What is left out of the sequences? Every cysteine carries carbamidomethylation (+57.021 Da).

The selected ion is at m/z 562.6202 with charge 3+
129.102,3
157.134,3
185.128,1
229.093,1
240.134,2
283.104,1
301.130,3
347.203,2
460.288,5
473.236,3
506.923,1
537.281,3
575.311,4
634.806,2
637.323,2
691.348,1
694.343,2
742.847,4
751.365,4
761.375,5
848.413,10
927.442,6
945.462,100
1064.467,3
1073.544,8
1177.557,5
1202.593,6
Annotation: 347.203 (y3), 460.288 (y4), 575.311 (y5), 761.375 (y7), 848.413 (y8), 945.462 (y9), 473.236 (y9 2+), 1073.544 (y10), 537.281 (y10 2+), 1202.593 (y11), 637.323 (y12 2+), 694.343 (y13 2+), 751.365 (y14 2+), 185.128 (b2), 927.442 (y9-H2O), 742.847 (y14-NH3 2+), 157.134 (a2), 229.093 (internal NN)
Rank 1: ALNNAEKPSGEDITAR
Match confidence: 99%
Alternative assignments: none
Elemental formula: C69H116N22O27 | Intensity explained: 88% | Backbone bonds with an ion: 11 of 15 | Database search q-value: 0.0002 | Source protein: VHS domain-containing protein (PPAR00522_LOCUS4431, A0A7S0YBW1) | Measured neutral mass: 1684.839 Da | Residues whose order the peaks leave open: A1-L2, G10-E11, T14-R16

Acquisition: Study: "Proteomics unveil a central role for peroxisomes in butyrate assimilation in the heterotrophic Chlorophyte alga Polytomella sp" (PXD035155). This one is from Polytomella sp. SAG 198.80. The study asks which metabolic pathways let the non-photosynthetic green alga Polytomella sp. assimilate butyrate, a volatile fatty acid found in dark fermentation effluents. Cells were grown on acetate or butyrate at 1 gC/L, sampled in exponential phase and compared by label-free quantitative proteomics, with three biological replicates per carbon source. For digestion, trypsin was used. Instrument of acquisition: Q Exactive HF.